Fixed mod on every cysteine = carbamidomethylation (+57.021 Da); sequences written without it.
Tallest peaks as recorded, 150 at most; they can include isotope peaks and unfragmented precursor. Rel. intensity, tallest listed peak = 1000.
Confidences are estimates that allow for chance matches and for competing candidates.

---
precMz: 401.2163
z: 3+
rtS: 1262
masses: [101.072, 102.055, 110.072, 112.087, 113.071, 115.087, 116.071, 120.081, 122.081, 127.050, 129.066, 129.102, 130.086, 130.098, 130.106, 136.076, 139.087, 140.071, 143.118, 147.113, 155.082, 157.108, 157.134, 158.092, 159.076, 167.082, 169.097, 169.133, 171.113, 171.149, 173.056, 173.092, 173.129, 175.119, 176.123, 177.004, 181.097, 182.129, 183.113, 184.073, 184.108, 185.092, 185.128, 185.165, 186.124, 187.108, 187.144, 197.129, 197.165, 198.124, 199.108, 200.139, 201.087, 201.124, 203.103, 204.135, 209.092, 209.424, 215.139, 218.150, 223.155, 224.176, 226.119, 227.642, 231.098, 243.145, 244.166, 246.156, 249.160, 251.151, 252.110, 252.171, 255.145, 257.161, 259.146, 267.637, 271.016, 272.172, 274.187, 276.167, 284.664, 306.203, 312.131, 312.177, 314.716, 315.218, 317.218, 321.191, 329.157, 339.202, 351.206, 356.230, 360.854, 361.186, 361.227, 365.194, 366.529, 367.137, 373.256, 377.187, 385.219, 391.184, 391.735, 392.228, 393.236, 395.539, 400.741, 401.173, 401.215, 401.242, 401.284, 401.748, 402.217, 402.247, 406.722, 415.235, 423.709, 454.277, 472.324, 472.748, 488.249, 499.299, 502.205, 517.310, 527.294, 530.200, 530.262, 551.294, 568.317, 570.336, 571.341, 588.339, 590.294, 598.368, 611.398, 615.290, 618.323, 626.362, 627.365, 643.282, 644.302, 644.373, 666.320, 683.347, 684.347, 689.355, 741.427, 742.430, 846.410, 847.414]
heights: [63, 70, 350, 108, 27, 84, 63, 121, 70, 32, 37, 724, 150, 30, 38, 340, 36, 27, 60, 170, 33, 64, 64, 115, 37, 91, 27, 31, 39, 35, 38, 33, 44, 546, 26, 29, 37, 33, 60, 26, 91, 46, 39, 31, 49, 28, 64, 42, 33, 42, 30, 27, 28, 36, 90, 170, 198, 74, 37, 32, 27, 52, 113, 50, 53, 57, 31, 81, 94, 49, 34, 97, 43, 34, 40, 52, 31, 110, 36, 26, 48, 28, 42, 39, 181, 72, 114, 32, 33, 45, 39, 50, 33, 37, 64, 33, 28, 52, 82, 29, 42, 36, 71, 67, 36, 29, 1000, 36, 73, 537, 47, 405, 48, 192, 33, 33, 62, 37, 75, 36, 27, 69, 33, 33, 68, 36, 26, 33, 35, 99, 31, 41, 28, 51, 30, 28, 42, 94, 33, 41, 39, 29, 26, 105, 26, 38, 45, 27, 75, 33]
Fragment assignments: 147.113 -> y1 +K, 204.135 -> y2 +G, 317.218 -> y3 +L, 454.277 -> y4 +H, 227.642 -> y4^2, 568.317 -> y5 +N, 284.664 -> y5^2, 683.347 -> y6 +D, 846.410 -> y7 +Y, 423.709 -> y7^2, 243.145 -> b2 +NK, 356.230 -> b3 +L, 129.102 -> y1-18, 130.086 -> y1-17, 186.124 -> y2-18, 187.108 -> y2-17, 551.294 -> y5-17, 666.320 -> y6-17, 226.119 -> b2-17, 113.071 -> b2-18^2, 339.202 -> b3-17, 395.539 -> precursor-17^3, 401.215 -> precursor^3, 365.194 -> internal-NHL, 367.137 -> internal-DNH, 530.200 -> internal-YDNH, 110.072 -> immonium H, 136.076 -> immonium Y, 130.106 -> y1-18 isotope, 684.347 -> y6 isotope, 847.414 -> y7 isotope
Top hit: NKLYDNHLGK - secure
PTMs: none | Monoisotopic mass: 1200.6251 Da | Error: +1.6 ppm | Intensity explained: 27% | Bond coverage: 8 of 9 | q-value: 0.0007 | Measured neutral mass: 1200.627 Da

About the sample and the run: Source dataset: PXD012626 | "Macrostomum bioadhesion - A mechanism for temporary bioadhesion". The sample under study is from Macrostomum lignano. Sample details: strain: DV1. Digest: trypsin. MS2 spectra: HCD, acquired on Q Exactive.